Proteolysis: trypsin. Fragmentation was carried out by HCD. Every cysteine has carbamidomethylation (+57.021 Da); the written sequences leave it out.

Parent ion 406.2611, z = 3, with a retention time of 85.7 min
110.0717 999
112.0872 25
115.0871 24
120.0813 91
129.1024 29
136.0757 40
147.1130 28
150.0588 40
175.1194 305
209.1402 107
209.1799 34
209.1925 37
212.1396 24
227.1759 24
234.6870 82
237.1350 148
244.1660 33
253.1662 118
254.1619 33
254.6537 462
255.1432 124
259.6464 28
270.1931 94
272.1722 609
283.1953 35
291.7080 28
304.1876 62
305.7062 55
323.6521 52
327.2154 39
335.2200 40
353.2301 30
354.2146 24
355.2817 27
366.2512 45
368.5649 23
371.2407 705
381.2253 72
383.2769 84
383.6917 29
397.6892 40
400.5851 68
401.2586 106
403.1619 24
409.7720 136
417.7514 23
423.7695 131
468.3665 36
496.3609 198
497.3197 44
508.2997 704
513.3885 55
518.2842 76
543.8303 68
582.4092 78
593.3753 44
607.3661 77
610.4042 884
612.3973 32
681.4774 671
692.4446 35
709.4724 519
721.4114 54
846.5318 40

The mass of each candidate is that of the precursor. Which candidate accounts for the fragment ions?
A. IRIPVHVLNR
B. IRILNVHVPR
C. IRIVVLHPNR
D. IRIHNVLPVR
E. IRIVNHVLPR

IRILNVHVPR, listed as B. Matched b and y ions by option: 4 for A, 17 for B, 4 for C, 7 for D and 5 for E.

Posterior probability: 99%
Peak identities: 175.1194: y1 +R, 272.1722: y2 +P, 371.2407: y3 +V, 508.2997: y4 +H, 254.6537: y4^2, 607.3661: y5 +V, 304.1876: y5^2, 721.4114: y6 +N, 417.7514: y7^2 +L, 368.5649: y9^3 +RI, 270.1931: b2 +IR, 383.2769: b3 +I, 496.3609: b4 +L, 610.4042: b5 +N, 305.7062: b5^2, 709.4724: b6 +V, 846.5318: b7 +H, 423.7695: b7^2, 254.1619: y2-H2O, 255.1432: y2-NH3, 353.2301: y3-H2O, 354.2146: y3-NH3, 543.8303: y9-NH3^2, 253.1662: b2-NH3, 366.2512: b3-NH3, 593.3753: b5-NH3, 692.4446: b6-NH3, 355.2817: a3, 468.3665: a4, 582.4092: a5, 681.4774: a6, 400.5851: precursor-NH3^3, 209.1402: VH-CO internal, 227.1759: IL internal, 237.1350: VH internal, 497.3197: RILN internal, 110.0717: imm(H), 112.0872: imm(R-NH3)